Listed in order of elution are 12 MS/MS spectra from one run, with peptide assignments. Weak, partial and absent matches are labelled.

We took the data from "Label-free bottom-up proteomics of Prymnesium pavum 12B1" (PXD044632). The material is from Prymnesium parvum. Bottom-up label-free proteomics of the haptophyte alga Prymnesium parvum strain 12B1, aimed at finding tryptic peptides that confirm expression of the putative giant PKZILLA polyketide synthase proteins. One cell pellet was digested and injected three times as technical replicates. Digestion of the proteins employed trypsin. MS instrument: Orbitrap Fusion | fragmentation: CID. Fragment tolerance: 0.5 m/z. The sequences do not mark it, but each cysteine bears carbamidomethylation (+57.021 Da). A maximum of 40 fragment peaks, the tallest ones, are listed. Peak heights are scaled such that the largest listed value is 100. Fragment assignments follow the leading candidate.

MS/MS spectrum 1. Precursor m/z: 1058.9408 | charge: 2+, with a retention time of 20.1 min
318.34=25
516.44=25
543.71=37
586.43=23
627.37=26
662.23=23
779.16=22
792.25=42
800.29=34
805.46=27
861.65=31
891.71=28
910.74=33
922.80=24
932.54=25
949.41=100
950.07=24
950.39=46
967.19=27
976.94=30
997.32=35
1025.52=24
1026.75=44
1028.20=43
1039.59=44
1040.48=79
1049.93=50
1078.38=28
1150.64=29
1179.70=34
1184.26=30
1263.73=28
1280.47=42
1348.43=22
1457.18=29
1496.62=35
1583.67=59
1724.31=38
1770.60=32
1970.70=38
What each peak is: 949.41 = y8+ | 1078.38 = y9+ +E | 1179.70 = y10+ +T | 1280.47 = y11+ +T | 1496.62 = y13+ +SE | 1583.67 = y14+ +S | 792.25 = y14++ | 1039.59 = b10+ | 1770.60 = b16+ | 1970.70 = b18+ +AE | 586.43 = y5-H2O+ | 932.54 = y8-NH3+ | 1150.64 = b11-H2O+ | 1049.93 = prec-H2O++
First choice: SSETESSETTETEDKEAEK (0.90)
Neutral mass: 2115.867 Da | Stretches of unproven order: S1-E5, S7-E8, T12-E16, A17-E18

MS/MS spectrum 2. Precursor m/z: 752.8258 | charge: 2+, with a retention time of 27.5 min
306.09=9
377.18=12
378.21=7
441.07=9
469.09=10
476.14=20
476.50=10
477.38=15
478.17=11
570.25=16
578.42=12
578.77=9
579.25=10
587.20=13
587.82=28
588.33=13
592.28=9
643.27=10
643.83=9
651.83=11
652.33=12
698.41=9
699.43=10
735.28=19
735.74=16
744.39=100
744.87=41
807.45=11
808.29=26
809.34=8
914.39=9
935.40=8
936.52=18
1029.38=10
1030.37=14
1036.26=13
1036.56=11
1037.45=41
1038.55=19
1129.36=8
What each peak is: 306.09 = y2+ +MR | 377.18 = y3+ +A | 476.14 = y4+ +V | 807.45 = y7+ +SED | 935.40 = y8+ +Q | 1036.26 = y9+ +T | 587.20 = y10++ +H | 651.83 = y11++ +E | 469.09 = b4+ | 570.25 = b5+ +T | 698.41 = b6+ +Q | 914.39 = b8+ +SE | 1029.38 = b9+ +D | 441.07 = a4+
First choice: MAEHTQSEDVAMR (0.99)
Neutral mass: 1503.637 Da | Stretches of unproven order: M1-A2, S7-E8, M12-R13

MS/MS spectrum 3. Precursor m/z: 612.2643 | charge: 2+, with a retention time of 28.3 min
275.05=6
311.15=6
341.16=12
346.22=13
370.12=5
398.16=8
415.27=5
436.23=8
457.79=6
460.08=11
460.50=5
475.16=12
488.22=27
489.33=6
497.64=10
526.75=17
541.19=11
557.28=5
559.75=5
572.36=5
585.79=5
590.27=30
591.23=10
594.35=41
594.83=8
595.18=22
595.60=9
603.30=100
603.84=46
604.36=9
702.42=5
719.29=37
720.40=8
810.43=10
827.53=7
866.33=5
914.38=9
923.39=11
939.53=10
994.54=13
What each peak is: 346.22 = y3+ +GNR | 475.16 = y4+ +E | 590.27 = y5+ +D | 719.29 = y6+ +E | 866.33 = y7+ +F | 923.39 = y8+ +G | 994.54 = y9+ +A | 497.64 = y9++ | 572.36 = y5-H2O+ | 702.42 = y6-NH3+ | 341.16 = b4-NH3+ | 488.22 = b5-NH3+ | 603.30 = prec-H2O++ | 489.33 = b5-NH3+ isotope | 591.23 = y5+ isotope | 720.40 = y6+ isotope
First choice: QTAGFEDEGNR (0.99)
Neutral mass: 1222.514 Da | Stretches of unproven order: Q1-T2, G9-R11

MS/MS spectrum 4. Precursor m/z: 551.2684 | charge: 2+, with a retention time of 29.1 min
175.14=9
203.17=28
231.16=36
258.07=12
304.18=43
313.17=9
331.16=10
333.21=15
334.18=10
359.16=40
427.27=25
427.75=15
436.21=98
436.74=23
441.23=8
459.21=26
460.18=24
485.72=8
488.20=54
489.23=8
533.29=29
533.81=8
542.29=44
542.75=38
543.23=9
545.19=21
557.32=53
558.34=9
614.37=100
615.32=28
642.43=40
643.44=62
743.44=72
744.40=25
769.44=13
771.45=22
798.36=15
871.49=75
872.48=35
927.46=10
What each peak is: 175.14 = y1+ +R | 304.18 = y2+ +E | 557.32 = y5+ +PGV | 614.37 = y6+ +G | 743.44 = y7+ +E | 871.49 = y8+ +Q | 436.21 = y8++ | 485.72 = y9++ +V | 231.16 = b2+ +MV | 359.16 = b3+ +Q | 488.20 = b4+ +E | 545.19 = b5+ +G | 642.43 = b6+ +P | 798.36 = b8+ +GV | 927.46 = b9+ +E | 427.27 = y8-H2O++ | 203.17 = a2+ | 331.16 = a3+ | 542.29 = prec-H2O++ | 489.23 = b4+ isotope | 558.34 = y5+ isotope | 615.32 = y6+ isotope | 744.40 = y7+ isotope | 872.48 = y8+ isotope
First choice: MVQEGPGVER (0.99)
Neutral mass: 1100.522 Da | Stretches of unproven order: G7-V8

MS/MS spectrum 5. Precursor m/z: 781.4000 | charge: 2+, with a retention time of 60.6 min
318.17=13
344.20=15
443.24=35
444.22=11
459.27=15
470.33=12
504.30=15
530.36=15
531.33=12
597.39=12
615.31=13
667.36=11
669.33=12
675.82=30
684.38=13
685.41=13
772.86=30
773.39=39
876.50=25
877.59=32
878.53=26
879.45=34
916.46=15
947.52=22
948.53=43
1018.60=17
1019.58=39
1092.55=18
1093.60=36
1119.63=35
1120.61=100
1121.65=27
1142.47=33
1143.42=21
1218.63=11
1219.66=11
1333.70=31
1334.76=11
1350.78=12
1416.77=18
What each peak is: 459.27 = y4+ | 530.36 = y5+ +A | 876.50 = y8+ +CSV | 947.52 = y9+ +A | 1018.60 = y10+ +A | 1119.63 = y11+ +T | 1218.63 = y12+ +V | 344.20 = b3+ +TQN | 443.24 = b4+ +V | 615.31 = b6+ +TA | 597.39 = b6-H2O+ | 669.33 = b7-NH3+ | 916.46 = b9-NH3+ | 772.86 = prec-H2O++ | 773.39 = prec-NH3++ | 444.22 = b4+ isotope
First choice: TQNVTAACSVANVVK (0.99)
Neutral mass: 1560.785 Da | Stretches of unproven order: T1-N3, C8-V10, N12-K15

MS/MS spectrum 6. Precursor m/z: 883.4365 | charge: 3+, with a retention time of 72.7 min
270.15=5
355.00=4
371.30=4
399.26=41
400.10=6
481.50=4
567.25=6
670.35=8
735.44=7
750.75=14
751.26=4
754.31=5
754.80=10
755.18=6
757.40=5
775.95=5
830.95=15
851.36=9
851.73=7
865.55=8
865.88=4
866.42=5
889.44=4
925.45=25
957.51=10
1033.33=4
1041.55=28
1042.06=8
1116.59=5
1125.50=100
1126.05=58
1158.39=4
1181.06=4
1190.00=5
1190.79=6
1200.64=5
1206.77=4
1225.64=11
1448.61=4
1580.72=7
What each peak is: 670.35 = y6+ | 925.45 = y9+ +PAS | 1200.64 = y11+ +FK | 957.51 = y18++ | 1041.55 = y20++ +PA | 1125.50 = y22++ +PA | 750.75 = y22+++ | 1190.00 = y23++ +E | 1225.64 = y24++ +A | 270.15 = b3+ +TPA | 399.26 = b4+ +E | 567.25 = b6+ +PA | 735.44 = b8+ +PA | 1206.77 = b13+ | 1448.61 = b15+ +LE | 1116.59 = y22-H2O++ | 1181.06 = y23-H2O++ | 371.30 = a4+ | 400.10 = b4+ isotope
First choice: TPAEPAPAPESSALEFKPASPPAEEK (0.90)
Neutral mass: 2647.288 Da | Stretches of unproven order: T1-P2, P5-A6, P7-A8, P9-A13, L14-E15, F16-K17, P18-S20, P21-K26

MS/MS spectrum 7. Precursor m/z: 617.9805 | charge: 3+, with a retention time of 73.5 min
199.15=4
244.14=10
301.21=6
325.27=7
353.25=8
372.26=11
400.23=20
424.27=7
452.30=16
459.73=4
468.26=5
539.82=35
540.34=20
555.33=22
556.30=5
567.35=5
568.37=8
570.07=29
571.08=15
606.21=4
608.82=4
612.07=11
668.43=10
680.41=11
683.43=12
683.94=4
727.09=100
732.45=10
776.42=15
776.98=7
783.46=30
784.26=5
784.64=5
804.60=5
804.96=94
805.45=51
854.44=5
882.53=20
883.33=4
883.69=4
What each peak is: 732.45 = y6+ | 683.43 = y12++ | 727.09 = y13++ +S | 776.42 = y14++ +V | 804.96 = y15++ +G | 854.44 = y16++ +V | 570.07 = y16+++ | 244.14 = b3+ +SGV | 301.21 = b4+ +G | 400.23 = b5+ +V | 353.25 = b8++ +SSM | 372.26 = a5+ | 612.07 = prec-H2O+++
First choice: SGVGVSSMGVMKPELVM[Oxidation]K (0.55) / SGVGVSSMGVM[Oxidation]KPELVMK (0.25) / SGVGVSSM[Oxidation]GVMKPELVMK (0.10)
Neutral mass: 1850.920 Da

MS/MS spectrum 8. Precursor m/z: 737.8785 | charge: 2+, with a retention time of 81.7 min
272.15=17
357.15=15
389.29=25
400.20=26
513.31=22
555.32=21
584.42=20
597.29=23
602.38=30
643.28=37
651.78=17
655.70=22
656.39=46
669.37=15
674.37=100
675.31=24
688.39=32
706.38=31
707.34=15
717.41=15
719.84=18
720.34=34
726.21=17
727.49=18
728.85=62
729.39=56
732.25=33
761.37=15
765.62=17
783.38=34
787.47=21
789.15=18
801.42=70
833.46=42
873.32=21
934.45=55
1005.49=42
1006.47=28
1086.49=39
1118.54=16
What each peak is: 674.37 = y6+ | 787.47 = y7+ +L | 934.45 = y8+ +M[Oxidation] | 1005.49 = y9+ +A | 1118.54 = y10+ +L | 357.15 = b4+ | 688.39 = b7+ +LAM[Oxidation] | 801.42 = b8+ +L | 513.31 = a6+ | 728.85 = prec-H2O++ | 675.31 = y6+ isotope | 1006.47 = y9+ isotope
First choice: GSVILAM[Oxidation]LPDTGER (0.90)
Neutral mass: 1473.742 Da | Stretches of unproven order: G1-I4, P9-R14

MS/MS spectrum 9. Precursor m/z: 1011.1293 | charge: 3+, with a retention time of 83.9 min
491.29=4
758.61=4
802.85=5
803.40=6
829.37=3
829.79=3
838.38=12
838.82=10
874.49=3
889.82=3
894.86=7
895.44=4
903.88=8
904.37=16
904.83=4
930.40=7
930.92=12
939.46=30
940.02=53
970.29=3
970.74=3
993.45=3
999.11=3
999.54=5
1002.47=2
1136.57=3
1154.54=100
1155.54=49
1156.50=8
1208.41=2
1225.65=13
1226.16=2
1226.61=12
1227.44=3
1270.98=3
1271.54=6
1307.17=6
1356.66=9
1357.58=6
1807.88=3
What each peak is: 491.29 = y5+ | 1154.54 = y11+ | 1225.65 = y12+ +A | 1356.66 = y13+ +M | 802.85 = b14++ | 838.38 = b15++ +A | 904.37 = b16++ +M | 939.46 = b17++ +A | 1270.98 = b23++ | 1136.57 = y11-H2O+ | 829.37 = b15-H2O++ | 930.40 = b17-H2O++ | 1155.54 = y11+ isotope | 1357.58 = y13+ isotope
First choice: AQLYTQHQYEVTAAAMAPSGCYVATGDK (0.90)
Neutral mass: 3030.366 Da | Stretches of unproven order: A1-A14, P18-V23, A24-K28

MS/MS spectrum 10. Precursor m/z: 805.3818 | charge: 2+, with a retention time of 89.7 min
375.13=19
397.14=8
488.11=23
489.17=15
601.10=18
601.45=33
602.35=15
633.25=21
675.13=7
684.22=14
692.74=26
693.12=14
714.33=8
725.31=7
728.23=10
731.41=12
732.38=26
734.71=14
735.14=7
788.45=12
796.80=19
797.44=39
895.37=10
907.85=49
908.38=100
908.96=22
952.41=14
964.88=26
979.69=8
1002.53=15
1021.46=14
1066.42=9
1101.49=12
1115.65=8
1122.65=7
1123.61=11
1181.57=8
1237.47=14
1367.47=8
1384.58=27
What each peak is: 731.41 = y6+ | 1122.65 = y10+ | 488.11 = b4+ | 714.33 = y6-NH3+
First choice: IIFNGNGYGEDWPK (0.60)
Neutral mass: 1608.749 Da

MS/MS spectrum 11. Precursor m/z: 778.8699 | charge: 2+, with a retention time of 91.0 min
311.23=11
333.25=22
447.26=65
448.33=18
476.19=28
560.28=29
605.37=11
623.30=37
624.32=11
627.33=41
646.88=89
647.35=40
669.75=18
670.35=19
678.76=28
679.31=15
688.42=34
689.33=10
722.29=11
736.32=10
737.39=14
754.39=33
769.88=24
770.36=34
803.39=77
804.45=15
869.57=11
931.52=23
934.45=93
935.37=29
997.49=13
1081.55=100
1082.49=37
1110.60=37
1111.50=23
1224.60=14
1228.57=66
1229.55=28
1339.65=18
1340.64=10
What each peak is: 333.25 = y3+ +DAK | 447.26 = y4+ +N | 560.28 = y5+ +I | 688.42 = y6+ +Q | 803.39 = y7+ +D | 934.45 = y8+ +M | 1081.55 = y9+ +F | 1228.57 = y10+ +F | 678.76 = y11++ +Q | 722.29 = y12++ +S | 476.19 = b4+ | 623.30 = b5+ +F | 754.39 = b6+ +M | 997.49 = b8+ +DQ | 1110.60 = b9+ +I | 1224.60 = b10+ +N | 1339.65 = b11+ +D | 311.23 = b3-H2O+ | 605.37 = b5-H2O+ | 736.32 = b6-H2O+ | 737.39 = b6-NH3+ | 770.36 = prec-H2O++ | 624.32 = b5+ isotope | 689.33 = y6+ isotope | 804.45 = y7+ isotope | 935.37 = y8+ isotope | 1082.49 = y9+ isotope | 1111.50 = b9+ isotope | 1229.55 = y10+ isotope | 1340.64 = b11+ isotope
First choice: LSQFFMDQINDAK (0.99)
Neutral mass: 1555.725 Da | Stretches of unproven order: A12-K13

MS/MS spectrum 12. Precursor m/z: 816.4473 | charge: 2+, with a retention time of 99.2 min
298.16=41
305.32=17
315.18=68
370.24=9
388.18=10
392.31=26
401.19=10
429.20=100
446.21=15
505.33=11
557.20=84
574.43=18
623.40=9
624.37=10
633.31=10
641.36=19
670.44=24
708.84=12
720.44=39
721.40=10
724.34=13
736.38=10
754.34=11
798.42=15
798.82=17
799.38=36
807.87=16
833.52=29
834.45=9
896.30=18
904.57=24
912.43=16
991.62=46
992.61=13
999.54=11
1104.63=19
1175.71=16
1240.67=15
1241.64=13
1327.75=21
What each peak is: 305.32 = y3+ +SAK | 392.31 = y4+ +S | 505.33 = y5+ +L | 633.31 = y6+ +Q | 720.44 = y7+ +S | 833.52 = y8+ +L | 904.57 = y9+ +A | 991.62 = y10+ +S | 1104.63 = y11+ +L | 1175.71 = y12+ +A | 641.36 = b6+ | 799.38 = b8+ +SA | 912.43 = b9+ +L | 999.54 = b10+ +S | 1240.67 = b12+ +QL | 1327.75 = b13+ +S | 623.40 = b6-H2O+ | 624.37 = b6-NH3+ | 429.20 = a4+ | 721.40 = y7+ isotope | 834.45 = y8+ isotope | 992.61 = y10+ isotope | 1241.64 = b12+ isotope
First choice: SQLQALSALSQLSSAK (0.99)
Neutral mass: 1630.880 Da | Stretches of unproven order: S1-Q4, S14-K16